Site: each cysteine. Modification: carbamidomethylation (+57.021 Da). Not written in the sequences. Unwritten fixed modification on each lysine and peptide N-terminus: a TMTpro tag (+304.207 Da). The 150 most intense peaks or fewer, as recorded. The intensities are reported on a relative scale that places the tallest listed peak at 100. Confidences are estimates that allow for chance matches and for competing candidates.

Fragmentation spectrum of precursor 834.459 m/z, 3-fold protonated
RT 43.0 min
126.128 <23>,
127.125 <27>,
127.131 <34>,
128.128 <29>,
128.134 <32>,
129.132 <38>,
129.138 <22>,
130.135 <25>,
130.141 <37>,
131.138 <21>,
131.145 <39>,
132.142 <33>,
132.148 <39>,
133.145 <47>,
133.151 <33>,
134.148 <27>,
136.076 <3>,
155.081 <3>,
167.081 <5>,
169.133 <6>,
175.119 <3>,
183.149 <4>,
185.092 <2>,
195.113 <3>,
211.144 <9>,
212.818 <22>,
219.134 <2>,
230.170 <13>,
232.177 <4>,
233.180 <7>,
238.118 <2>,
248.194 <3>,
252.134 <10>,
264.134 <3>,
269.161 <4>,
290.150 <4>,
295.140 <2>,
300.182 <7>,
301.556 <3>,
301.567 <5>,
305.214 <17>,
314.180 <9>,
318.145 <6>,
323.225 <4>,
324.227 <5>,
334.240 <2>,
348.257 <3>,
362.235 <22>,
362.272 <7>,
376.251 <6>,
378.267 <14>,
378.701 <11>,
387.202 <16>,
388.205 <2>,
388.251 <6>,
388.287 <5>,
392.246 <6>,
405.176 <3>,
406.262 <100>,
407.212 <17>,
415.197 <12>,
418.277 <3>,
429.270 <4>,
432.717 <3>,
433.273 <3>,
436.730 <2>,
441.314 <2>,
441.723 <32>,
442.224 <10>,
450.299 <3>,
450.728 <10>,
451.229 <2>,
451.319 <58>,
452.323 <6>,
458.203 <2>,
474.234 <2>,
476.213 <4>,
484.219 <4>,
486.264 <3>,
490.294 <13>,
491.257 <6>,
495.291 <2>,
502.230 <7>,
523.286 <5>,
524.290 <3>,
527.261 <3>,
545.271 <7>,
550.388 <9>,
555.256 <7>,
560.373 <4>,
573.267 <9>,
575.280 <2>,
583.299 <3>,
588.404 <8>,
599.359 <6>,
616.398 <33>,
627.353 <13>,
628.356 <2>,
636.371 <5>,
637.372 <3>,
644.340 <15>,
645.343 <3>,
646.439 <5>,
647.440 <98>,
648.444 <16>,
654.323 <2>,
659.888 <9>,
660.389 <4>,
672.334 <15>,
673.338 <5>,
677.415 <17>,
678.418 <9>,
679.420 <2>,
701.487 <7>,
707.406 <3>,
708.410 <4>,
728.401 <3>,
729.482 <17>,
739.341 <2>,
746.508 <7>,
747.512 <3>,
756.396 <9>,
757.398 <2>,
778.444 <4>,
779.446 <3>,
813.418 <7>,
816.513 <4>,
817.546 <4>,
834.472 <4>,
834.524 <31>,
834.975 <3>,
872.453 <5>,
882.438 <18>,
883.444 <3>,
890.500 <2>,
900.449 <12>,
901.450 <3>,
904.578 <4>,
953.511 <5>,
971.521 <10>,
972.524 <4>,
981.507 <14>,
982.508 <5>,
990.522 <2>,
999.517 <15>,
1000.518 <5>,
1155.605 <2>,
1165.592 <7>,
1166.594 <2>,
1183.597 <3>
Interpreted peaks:
126.128,reporter ion
127.125,reporter ion
127.131,reporter ion
128.128,reporter ion
128.134,reporter ion
129.132,reporter ion
129.138,reporter ion
130.135,reporter ion
130.141,reporter ion
131.138,reporter ion
131.145,reporter ion
132.142,reporter ion
132.148,reporter ion
133.145,reporter ion
133.151,reporter ion
134.148,reporter ion
136.076,immonium Y
155.081,int. PG
167.081,int. PS-H2O
185.092,int. PS
195.113,int. PP
252.134,int. PPG
305.214,whole tag
314.180,b(4)^2+
318.145,int. PGY
324.227,y(3)^2+
348.257,a(1)
376.251,b(1)
378.701,b(5)^2+
405.176,int. PGYS
407.212,b(6)^2+
415.197,int. PPGY
433.273,b(2)
441.723,b(7)-H2O^2+
442.224,b(7)-H2O^2+ isotope
450.728,b(7)^2+
451.229,b(7)^2+ isotope
451.319,y(1)
452.323,y(1) isotope
476.213,int. PGYSA
490.294,b(3)
491.257,b(8)-H2O^2+
502.230,int. PPGYS
550.388,y(2)
573.267,int. PPGYSA
575.280,int. PGYSAV
583.299,b(10)-H2O^2+
599.359,a(4)
627.353,b(4)
628.356,b(4) isotope
647.440,y(3)
648.444,y(3) isotope
659.888,y(10)^2+
660.389,y(10)^2+ isotope
728.401,a(5)
729.482,y(4)-NH3
746.508,y(4)
747.512,y(4) isotope
756.396,b(5)
757.398,b(5) isotope
813.418,b(6)
817.546,y(5)
872.453,a(7)
882.438,b(7)-H2O
883.444,b(7)-H2O isotope
900.449,b(7)
901.450,b(7) isotope
904.578,y(6)
971.521,a(8)
972.524,a(8) isotope
981.507,b(8)-H2O
982.508,b(8)-H2O isotope
999.517,b(8)
1000.518,b(8) isotope
1155.605,a(10)
1165.592,b(10)-H2O
1166.594,b(10)-H2O isotope
1183.597,b(10)
Proposed sequence: AGGHEGSVPSPPGYSAVPVK - 0.99
Modifications: only the fixed ones
Formula: C100[13C]14H179N25[15N]4O33
Monoisotopic mass: 2500.3571 Da
Backbone bonds with an ion: 15 of 19
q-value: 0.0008
Protein match: Ribosomal RNA-processing protein 7 homolog A (Rrp7a, D4AE65)
Protein positions: 10-29
Species: Rattus norvegicus
Neutral mass: 2500.355 Da
Residues whose order the peaks leave open: P9-S10, P11-Y14

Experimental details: Sampled organism(s): Rattus norvegicus. The sample: material: whole brain. The digest was prepared with trypsin. Instrument: Orbitrap Fusion, HCD.